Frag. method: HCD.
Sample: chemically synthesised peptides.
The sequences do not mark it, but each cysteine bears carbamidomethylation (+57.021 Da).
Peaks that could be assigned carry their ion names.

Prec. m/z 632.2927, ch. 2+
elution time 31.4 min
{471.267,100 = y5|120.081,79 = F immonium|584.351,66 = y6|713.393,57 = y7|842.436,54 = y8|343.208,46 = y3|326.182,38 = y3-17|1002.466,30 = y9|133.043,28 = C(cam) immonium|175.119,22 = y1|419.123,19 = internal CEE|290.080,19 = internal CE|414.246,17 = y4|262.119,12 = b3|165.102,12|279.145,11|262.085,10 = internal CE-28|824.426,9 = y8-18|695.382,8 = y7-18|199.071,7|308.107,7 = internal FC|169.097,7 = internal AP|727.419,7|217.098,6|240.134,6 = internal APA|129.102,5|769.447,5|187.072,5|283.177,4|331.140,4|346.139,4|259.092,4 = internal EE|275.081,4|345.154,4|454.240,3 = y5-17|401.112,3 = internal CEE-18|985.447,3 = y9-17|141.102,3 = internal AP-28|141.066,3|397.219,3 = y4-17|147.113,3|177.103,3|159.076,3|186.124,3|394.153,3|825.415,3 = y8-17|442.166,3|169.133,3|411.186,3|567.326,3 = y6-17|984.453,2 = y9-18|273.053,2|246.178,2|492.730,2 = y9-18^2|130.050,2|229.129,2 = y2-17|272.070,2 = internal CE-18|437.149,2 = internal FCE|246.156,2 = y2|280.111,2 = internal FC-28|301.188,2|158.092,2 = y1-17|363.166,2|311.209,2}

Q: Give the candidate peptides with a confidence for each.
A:
#1 GGFCEELGAPAR, 99%

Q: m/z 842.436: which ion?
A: The ion at m/z 842.436 is y8, corresponding to the last 8 residues (EELGAPAR), charge 1+.

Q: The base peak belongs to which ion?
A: m/z 471.267 is assigned as y5, that is, the last 5 residues (GAPAR), charge 1+.